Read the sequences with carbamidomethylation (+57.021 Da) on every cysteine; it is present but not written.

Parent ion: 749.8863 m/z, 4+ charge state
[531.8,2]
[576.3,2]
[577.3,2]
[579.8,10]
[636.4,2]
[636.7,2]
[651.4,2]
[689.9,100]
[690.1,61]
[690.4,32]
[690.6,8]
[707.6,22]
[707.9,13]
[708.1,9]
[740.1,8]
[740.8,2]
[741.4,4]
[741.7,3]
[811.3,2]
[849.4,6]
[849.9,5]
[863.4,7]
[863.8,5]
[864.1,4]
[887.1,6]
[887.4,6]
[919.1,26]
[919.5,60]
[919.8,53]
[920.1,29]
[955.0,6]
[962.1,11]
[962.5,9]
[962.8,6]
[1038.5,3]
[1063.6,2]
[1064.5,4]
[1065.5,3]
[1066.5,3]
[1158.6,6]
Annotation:
- y6, 707.6
- y8 +DP, 919.8
- y29(3+), 962.1
- b15-18(2+), 690.1
Leading candidate: LGAPAGTVVHGEPLPDFGGAHPDPNLVYAK, probability 0.90
Formula: C137H206N36O40 | Theoretical neutral mass: 2995.5192 Da | Precursor error: -1.0 ppm | Share of listed intensity explained: 27% | Bonds covered: 3 of 29 | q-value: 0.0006 | Order taken from the database: G2-P22, D23-P24, N25-K30

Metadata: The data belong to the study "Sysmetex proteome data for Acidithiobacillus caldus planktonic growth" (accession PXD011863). The sample material stems from Acidithiobacillus caldus. Sample details: material: planktonic cells. Digested with trypsin. The data come from LTQ Orbitrap Elite. Low-resolution MS/MS; allow 0.5 m/z on fragment masses.